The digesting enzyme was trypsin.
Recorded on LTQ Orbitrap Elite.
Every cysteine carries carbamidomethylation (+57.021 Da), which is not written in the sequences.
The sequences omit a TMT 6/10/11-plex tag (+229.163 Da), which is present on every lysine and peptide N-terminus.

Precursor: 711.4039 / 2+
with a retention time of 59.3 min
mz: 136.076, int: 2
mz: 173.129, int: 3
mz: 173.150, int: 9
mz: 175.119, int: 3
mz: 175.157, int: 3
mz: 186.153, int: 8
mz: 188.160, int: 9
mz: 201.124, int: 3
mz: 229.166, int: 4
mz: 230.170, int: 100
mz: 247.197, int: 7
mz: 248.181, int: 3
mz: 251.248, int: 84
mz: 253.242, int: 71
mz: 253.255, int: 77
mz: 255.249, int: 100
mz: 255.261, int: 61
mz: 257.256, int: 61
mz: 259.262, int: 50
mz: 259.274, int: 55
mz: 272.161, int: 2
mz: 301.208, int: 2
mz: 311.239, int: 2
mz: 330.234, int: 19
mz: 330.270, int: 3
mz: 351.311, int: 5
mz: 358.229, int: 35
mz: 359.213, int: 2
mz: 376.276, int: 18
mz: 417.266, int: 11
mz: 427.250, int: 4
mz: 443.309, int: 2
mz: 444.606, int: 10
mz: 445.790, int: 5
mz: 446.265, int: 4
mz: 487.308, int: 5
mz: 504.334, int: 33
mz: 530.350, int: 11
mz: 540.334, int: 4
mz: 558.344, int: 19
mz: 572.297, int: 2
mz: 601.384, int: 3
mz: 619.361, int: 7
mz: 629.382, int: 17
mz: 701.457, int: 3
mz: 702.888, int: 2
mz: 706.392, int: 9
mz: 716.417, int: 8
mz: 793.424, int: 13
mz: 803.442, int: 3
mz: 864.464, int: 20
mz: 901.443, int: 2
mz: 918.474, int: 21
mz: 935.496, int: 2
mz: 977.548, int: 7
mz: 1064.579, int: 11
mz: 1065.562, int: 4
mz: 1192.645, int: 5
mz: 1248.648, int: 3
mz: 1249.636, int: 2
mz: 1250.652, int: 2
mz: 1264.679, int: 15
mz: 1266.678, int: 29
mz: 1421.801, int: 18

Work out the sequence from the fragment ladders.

Precursor record: m/z 711.4039 | charge 2+ | neutral mass 1420.793 Da.

y series (read from the C-terminus; start 19.018, water plus a proton):
y1 376.276: +357.258 = K(+229.16)
y2 504.334: +128.058 = Q
y3 619.361: +115.027 = D
y4 706.392: +87.031 = S
y5 793.424: +87.032 = S
y6 864.464: +71.040 = A
y7 977.548: +113.084 = L/I
y8 1064.579: +87.031 = S
What is left from the last y ion to MH+: 357.22 = Q with the terminal +229.16

For the b series, read from the N-terminus and start from a proton (1.007):
b1 358.229: +357.222 = Q with the terminal +229.16
b3 558.344: +200.115 = maybe L/I + S, or T + V; order not shown
b4 629.382: +71.038 = A
b5 716.417: +87.035 = S
b6 803.442: +87.025 = S
b7 918.474: +115.032 = D
From the end of the b ladder to the whole peptide (MH+, less water): 485.32 = maybe K(+229.16) + Q; order not shown

Matched to QSIASSDQK, 1420.793 Da calc. The ladders do not distinguish L from I.

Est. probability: 0.99
Peak assignments:
230.170  intact tag
272.161  SIA internal
330.234  a1
358.229  b1
376.276  y1
417.266  a2
427.250  b2-H2O
487.308  y2-NH3
504.334  y2
530.350  a3
540.334  b3-H2O
558.344  b3
601.384  a4
619.361  y3
629.382  b4
702.888  parent-NH3++
706.392  y4
716.417  b5
793.424  y5
803.442  b6
864.464  y6
901.443  b7-NH3
918.474  b7
977.548  y7
1064.579  y8
1421.801  parent